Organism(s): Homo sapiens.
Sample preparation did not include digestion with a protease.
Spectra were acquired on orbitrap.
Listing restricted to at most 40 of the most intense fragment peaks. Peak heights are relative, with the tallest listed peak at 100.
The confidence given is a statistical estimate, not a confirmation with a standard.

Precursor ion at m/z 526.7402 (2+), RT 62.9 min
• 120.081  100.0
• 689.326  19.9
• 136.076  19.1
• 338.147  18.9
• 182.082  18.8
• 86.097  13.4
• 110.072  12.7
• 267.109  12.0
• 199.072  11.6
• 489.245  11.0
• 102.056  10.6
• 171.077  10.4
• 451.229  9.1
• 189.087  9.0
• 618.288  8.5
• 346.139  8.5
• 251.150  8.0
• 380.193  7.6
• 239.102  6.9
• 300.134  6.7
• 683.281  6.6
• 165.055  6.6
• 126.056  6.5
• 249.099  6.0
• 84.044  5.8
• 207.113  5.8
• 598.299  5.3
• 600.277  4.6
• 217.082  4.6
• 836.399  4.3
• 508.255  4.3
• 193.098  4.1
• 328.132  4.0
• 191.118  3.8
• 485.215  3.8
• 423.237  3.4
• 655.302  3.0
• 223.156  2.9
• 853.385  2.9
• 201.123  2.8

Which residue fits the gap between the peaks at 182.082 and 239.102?
They sit 57.020 apart, and that matches glycine (G) (residue mass 57.021).

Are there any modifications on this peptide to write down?
No modification to report.

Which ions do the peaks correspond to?
84.04: imm(E-H2O)
86.10: imm(L/I)
102.06: a1
110.07: imm(H)
120.08: imm(F)
136.08: imm(Y)
182.08: y1
189.09: a2
199.07: b2-H2O
217.08: b2
223.16: int HL-CO
239.10: y2
249.10: int EH-H2O
251.15: int HL
267.11: int EH
338.15: int AEH
346.14: b3-H2O
380.19: int EHL
451.23: int AEHL
485.22: int FAEH
489.25: y4
600.28: y5-H2O
618.29: y5
683.28: b6-H2O
689.33: y6
836.40: y7
853.39: b8-H2O

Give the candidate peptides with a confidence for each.
- ESFAEHLGY (prob. 99%)

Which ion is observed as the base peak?
mz=120.081; ion=imm(F); description=the immonium ion of phenylalanine